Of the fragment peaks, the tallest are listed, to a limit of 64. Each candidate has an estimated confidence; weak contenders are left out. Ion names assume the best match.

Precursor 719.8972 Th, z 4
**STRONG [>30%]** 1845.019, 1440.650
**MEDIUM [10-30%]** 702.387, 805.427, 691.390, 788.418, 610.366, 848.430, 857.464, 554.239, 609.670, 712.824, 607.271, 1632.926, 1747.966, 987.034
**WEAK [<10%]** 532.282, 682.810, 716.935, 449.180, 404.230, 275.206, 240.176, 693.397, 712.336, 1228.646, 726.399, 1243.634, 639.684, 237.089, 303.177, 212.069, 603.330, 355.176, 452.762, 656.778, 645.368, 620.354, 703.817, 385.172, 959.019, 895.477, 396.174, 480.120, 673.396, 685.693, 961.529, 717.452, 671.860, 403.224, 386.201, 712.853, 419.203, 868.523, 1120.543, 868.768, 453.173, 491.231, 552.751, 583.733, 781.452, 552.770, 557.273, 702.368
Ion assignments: 1845.019 -> y18, 805.427 -> b8, 691.390 -> b7, 788.418 -> b8-NH3, 1632.926 -> y16, 1747.966 -> y17, 987.034 -> y20^2, 716.935 -> y14^2, 275.206 -> y2, 1243.634 -> b26-NH3^2, 603.330 -> b6-NH3, 452.762 -> b9^2, 620.354 -> b6, 961.529 -> b10, 403.224 -> b8^2, 419.203 -> b4-NH3, 781.452 -> y15^2
Proposed sequence: QVHAALANVGAPDAEAAPTPKEPAVPVKK (90%)
Mods: none | Elemental formula: C128H210N36O39 | Precursor error: +1.4 ppm | Share of listed intensity explained: 38% | Cleavages seen: 11 of 28 | Protein match: ROS/MUCR transcriptional regulator MucR2 (mucR2, A0A0H3C684) | Location: 35-63 | Protein's organism: Caulobacter vibrioides | Precursor neutral mass: 2875.560 Da | Order not fixed by the main ion series: Q1-L6, A16-V27

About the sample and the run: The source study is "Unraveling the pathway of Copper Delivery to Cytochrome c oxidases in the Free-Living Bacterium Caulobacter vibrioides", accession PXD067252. Organism: Caulobacter vibrioides NA1000. The sample: strain: NA1000; material: whole cells. Digestion was done with trypsin. MS instrument: timsTOF Pro.